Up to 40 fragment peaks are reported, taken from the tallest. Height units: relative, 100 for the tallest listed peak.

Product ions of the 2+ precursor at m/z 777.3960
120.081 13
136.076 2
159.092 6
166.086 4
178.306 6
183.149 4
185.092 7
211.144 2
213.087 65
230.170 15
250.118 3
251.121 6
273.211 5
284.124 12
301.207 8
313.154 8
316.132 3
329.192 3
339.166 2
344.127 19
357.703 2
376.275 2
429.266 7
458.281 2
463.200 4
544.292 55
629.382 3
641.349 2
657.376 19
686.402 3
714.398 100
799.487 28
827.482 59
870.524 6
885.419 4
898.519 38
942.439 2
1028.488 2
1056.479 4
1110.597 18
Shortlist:
* [+229.1629]-AQDLGLAPDMFF 0.99
Mods: a TMT 6/10/11-plex tag on the N-terminus | Monoisotopic mass: 1552.7799 Da | Precursor mass error: -1.5 ppm | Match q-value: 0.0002 | Source protein: Alanine aminotransferase 1 (Gpt, Q8QZR5) | Peptide ends: one end was not made by the enzyme
Peak annotations: 714.398 [b5], 213.087 [int. PD], 827.482 [b6], 544.292 [b3], 898.519 [b7], 799.487 [a6], 657.376 [b4], 344.127 [int. PDM], 1110.597 [b9], 230.170 [tag ion], 120.081 [Imm-F], 284.124 [int. APD], 313.154 [y2], 301.207 [b1], 429.266 [b2], 185.092 [int. PD-CO], 870.524 [a7], 273.211 [a1], 166.086 [y1], 686.402 [a5], 629.382 [a4]

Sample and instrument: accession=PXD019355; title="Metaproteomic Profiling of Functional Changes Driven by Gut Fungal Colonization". The sample material stems from Mus musculus. Conditions of this sample: material: jejunal tissue. The proteins had been digested by trypsin. Recorded with HCD fragmentation (instrument: Orbitrap Fusion Lumos).